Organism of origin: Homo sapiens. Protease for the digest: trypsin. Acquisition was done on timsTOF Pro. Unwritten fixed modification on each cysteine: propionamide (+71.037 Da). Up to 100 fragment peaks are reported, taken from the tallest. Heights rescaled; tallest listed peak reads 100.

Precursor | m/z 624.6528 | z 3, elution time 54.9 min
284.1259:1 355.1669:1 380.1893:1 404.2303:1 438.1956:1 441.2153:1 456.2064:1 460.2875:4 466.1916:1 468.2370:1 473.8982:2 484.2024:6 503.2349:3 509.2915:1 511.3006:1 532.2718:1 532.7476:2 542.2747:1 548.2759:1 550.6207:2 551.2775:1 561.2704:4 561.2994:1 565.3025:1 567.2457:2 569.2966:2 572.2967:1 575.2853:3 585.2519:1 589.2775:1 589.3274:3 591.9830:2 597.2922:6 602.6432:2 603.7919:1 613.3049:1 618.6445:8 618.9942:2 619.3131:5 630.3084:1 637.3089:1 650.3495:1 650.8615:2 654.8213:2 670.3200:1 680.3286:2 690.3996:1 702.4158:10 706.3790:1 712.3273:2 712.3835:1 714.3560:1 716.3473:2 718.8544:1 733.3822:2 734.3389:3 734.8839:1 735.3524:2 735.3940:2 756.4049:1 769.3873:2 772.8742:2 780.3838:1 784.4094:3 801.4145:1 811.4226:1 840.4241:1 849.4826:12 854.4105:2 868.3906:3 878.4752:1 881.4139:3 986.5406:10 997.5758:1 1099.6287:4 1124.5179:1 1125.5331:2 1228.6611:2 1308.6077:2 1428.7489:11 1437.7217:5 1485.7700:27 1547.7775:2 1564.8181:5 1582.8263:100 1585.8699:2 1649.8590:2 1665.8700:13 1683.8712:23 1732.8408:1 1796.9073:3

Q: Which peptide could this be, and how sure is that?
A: GMTPGEAEIHFLENAKK
Confidence: high

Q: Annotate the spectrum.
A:
internal-PGE 284.1259
y4 460.2875
internal-PGEAE 484.2024
internal-IHFL 511.3006
y5 589.3274
internal-PGEAEI 597.2922
p-18^3+ 618.6445
y11^2+ 650.3495
y6 702.4158
y7 849.4826
b16-18^2+ 854.4105
b9-18 868.3906
y8 986.5406
y9 1099.6287
y10 1228.6611
y12 1428.7489
y13 1485.7700
y14-18 1564.8181
y14 1582.8263
y15-18 1665.8700
y15 1683.8712
y16-18 1796.9073

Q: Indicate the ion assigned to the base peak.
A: m/z 1582.8263 is y14: the last 14 residues (PGEAEIHFLENAKK), charge 1+.

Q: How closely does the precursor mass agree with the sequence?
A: The computed m/z is 624.6489; the error is therefore +6.3 ppm.

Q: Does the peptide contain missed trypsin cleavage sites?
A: Missed cleavages: 1; C-terminal to K16.

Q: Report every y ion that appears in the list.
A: y4, y5, y6, y7, y8, y9, y10, y11, y12, y13, y14 and y15.